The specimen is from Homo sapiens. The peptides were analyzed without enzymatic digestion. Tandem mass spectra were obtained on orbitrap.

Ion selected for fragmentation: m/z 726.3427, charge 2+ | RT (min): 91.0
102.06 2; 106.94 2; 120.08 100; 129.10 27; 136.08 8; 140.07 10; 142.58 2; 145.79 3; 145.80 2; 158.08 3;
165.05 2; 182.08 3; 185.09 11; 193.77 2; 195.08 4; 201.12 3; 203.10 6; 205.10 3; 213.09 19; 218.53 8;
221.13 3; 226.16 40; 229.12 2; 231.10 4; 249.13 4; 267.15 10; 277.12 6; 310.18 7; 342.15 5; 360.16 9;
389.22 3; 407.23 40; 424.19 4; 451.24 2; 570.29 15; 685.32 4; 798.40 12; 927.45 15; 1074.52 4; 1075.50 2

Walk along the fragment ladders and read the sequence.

The neutral mass calculated from the precursor m/z 726.3427 and charge 2+ is 1450.671 Da.

The y series is read from the C-terminus and starts from water plus a proton (19.018):
y1 182.08: +163.06 = Y
y2 310.18: +128.10 = K
y3 407.23: +97.05 = P
y4 570.29: +163.06 = Y
y5 685.32: +115.03 = D
y6 798.40: +113.08 = L/I
y7 927.45: +129.05 = E
y8 1074.52: +147.07 = F
The last y ion falls 377.16 short of MH+, which corresponds to a stretch that the mass alone does not identify

Partial sequence: [377.16]FELDYPKY. L = Leu or Ile.

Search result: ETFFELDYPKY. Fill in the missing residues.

377.16 Da is ETF, whose residues add up to 377.159.
The peptide's calculated mass is 1450.666 Da.

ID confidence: almost certain
Fragment annotation:
102.06  a1
120.08  imm. F
136.08  imm. Y
182.08  y1
201.12  int(LD-28)
203.10  a2
213.09  b2-18
221.13  int(TF-28)
226.16  int(PK)
229.12  int(LD)
231.10  b2
249.13  int(TF)
277.12  int(FE)
310.18  y2
360.16  b3-18
389.22  y3-18
407.23  y3
424.19  int(FFE)
570.29  y4
685.32  y5
798.40  y6
927.45  y7
1074.52  y8